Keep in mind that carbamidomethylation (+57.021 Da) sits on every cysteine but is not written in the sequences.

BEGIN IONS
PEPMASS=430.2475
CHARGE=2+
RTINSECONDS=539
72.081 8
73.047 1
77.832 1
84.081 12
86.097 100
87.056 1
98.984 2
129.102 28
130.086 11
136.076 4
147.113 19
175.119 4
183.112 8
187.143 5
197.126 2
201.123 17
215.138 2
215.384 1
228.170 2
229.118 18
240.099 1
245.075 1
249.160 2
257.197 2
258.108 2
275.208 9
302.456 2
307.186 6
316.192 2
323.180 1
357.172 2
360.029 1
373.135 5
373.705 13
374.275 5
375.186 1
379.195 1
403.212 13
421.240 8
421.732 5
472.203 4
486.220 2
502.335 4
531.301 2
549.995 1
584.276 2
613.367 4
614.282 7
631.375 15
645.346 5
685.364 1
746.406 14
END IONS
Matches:
  LDEQVKK (prob. 99%)
Modified residues: none
Calculated monoisotopic mass: 858.4811 Da
Error: -0.7 ppm
Cleavages seen: 6 of 6
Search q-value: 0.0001
Order not shown by the fragments: none
Ions assigned:
y1: 147.113
y2: 275.208
y3: 374.275
y4: 502.335
y5: 631.375
y5++: 316.192
y6: 746.406
y6++: 373.705
b2: 229.118
b4: 486.220
y1-H2O: 129.102
y1-NH3: 130.086
y2-H2O: 257.197
y5-H2O: 613.367
y5-H2O++: 307.186
a2: 201.123
prec-H2O++: 421.240
prec-NH3++: 421.732
internal VK: 228.170
internal EQ-H2O: 240.099
internal DE: 245.075
internal EQ: 258.108
internal DEQ: 373.135
internal DEQV: 472.203
V immonium: 72.081
K-NH3 immonium: 84.081
L/I immonium: 86.097

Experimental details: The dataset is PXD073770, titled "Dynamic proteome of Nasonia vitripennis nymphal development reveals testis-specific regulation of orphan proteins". Source species: Nasonia vitripennis. For digestion, trypsin was used. Analysis was carried out on Q Exactive HF.